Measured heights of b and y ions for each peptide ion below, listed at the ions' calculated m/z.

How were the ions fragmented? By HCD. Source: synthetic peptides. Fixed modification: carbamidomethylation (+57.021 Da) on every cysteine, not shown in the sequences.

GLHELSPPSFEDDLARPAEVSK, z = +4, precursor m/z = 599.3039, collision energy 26
(147.113,30) <y1>
(234.145,40) <y2>
(308.172,40) <b3>
(319.169,20) <b6^2+>
(333.213,30) <y3>
(367.695,434) <b7^2+>
(416.222,121) <b8^2+>
(429.246,10) <y8^2+>
(437.214,71) <b4>
(459.738,50) <b9^2+>
(485.788,50) <y9^2+>
(492.916,61) <y13^3+>
(533.272,20) <b10^2+>
(543.301,61) <y10^2+>
(550.298,71) <b5>
(554.277,81) <y15^3+>
(586.628,999) <y16^3+>
(597.793,20) <b11^2+>
(600.815,192) <y11^2+>
(621.307,20) <b17^3+>
(630.346,30) <y6>
(637.330,596) <b6>
(665.336,293) <y12^2+>
(734.383,40) <b7>
(738.870,293) <y13^2+>
(782.386,515) <y14^2+>
(830.912,767) <y15^2+>
(879.439,40) <y16^2+>
(918.468,30) <b9>

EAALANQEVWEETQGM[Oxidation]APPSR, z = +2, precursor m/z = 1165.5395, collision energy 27
(175.119,50) <y1>
(201.087,20) <b2>
(272.124,140) <b3>
(359.204,70) <y3>
(385.208,70) <b4>
(456.257,999) <y4>
(527.294,230) <y5>
(570.288,50) <b6>
(674.329,50) <y6>
(698.347,80) <b7>
(731.350,260) <y7>
(827.389,120) <b8>
(859.409,140) <y8>
(926.458,160) <b9>
(960.457,210) <y9>
(973.439,20) <y17^2+>
(1029.981,10) <y18^2+>
(1065.500,30) <y19^2+>
(1089.499,240) <y10>
(1112.537,90) <b10>
(1218.542,330) <y11>
(1241.580,50) <b11>
(1370.622,40) <b12>
(1404.621,609) <y12>
(1471.670,30) <b13>
(1503.690,210) <y13>
(1599.729,20) <b14>
(1632.732,140) <y14>
(1656.750,10) <b15>
(1760.791,60) <y15>
(1803.785,30) <b16>
(1874.823,140) <b17>
(1945.871,50) <y17>

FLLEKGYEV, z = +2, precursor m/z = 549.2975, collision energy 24
(118.086,120) <y1>
(247.129,20) <y2>
(261.160,450) <b2>
(374.244,40) <b3>
(419.221,40) <y7^2+>
(475.763,20) <y8^2+>
(490.758,80) <b8^2+>
(503.286,30) <b4>
(595.309,70) <y5>
(724.351,200) <y6>
(837.435,999) <y7>
(851.466,90) <b7>
(950.519,110) <y8>
(980.509,190) <b8>

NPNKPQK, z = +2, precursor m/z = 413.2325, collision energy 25
(147.113,150) <y1>
(212.103,80) <b2>
(275.171,20) <y2>
(307.685,70) <y5^2+>
(326.146,30) <b3>
(356.211,999) <y6^2+>
(372.224,220) <y3>
(454.241,20) <b4>
(500.319,90) <y4>
(614.362,150) <y5>
(679.352,30) <b6>
(711.415,150) <y6>

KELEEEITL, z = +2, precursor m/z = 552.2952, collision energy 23
(132.102,290) <y1>
(233.150,729) <y2>
(346.234,30) <y3>
(371.229,40) <b3>
(379.682,20) <b6^2+>
(436.224,30) <b7^2+>
(475.276,20) <y4>
(486.748,360) <b8^2+>
(500.271,50) <b4>
(604.319,10) <y5>
(629.314,60) <b5>
(733.361,10) <y6>
(758.357,250) <b6>
(871.441,999) <b7>
(972.488,519) <b8>

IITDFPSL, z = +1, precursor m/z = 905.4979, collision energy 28
(219.134,50) <y2>
(227.175,220) <b2>
(316.187,999) <y3>
(328.223,50) <b3>
(443.250,370) <b4>
(463.255,240) <y4>
(590.318,220) <b5>
(679.330,40) <y6>
(687.371,30) <b6>
(774.403,20) <b7>

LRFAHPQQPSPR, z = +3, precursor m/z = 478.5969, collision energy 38
(175.119,100) <y1>
(228.632,50) <y4^2+>
(270.192,100) <b2>
(272.172,140) <y2>
(313.182,120) <b5^2+>
(359.204,90) <y3>
(361.708,40) <b6^2+>
(405.217,120) <y7^2+>
(417.261,60) <b3>
(425.738,130) <b7^2+>
(456.257,999) <y4>
(488.298,270) <b4>
(489.767,50) <b8^2+>
(584.315,420) <y5>
(625.357,959) <b5>
(712.374,250) <y6>
(809.426,190) <y7>
(850.468,30) <b7>

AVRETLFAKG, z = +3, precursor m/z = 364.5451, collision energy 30
(171.113,70) <b2>
(204.134,869) <y2>
(211.624,140) <y4^2+>
(268.166,10) <y5^2+>
(275.171,599) <y3>
(279.156,70) <b5^2+>
(327.214,130) <b3>
(422.240,799) <y4>
(456.257,200) <b4>
(461.261,110) <y8^2+>
(510.795,50) <y9^2+>
(535.324,60) <y5>
(557.304,999) <b5>
(636.372,20) <y6>
(670.388,190) <b6>
(817.457,90) <b7>